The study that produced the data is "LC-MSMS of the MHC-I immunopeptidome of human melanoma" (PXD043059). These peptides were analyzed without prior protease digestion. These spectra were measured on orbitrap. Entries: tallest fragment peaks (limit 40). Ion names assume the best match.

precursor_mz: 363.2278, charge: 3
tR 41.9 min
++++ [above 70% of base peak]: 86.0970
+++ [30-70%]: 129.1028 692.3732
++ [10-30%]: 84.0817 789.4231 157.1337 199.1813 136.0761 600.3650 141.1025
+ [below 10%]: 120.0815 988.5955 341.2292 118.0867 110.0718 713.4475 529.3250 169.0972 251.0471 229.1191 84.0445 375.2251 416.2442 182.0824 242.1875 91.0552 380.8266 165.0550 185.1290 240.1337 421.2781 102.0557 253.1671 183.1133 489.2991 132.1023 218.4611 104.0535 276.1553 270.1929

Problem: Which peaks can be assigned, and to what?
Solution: 118.0867 [y1 +V], 375.2251 [y3 +KE], 185.1290 [b2 +AL], 341.2292 [b3 +R], 600.3650 [b5 +MK], 713.4475 [b6 +I], 421.2781 [b7²⁺ +K], 229.1191 [y2-H2O], 157.1337 [a2], 416.2442 [internal RMK], 84.0445 [E-H2O immonium], 84.0817 [K-NH3 immonium], 86.0970 [L/I immonium], 102.0557 [E immonium], 104.0535 [M immonium]

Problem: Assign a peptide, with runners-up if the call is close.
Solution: ALRMKIKEV (prob. 0.99)

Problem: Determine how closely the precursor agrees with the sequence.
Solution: With a calculated m/z of 363.2267, the error comes to +3.0 ppm.

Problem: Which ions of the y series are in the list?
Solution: y1 and y3.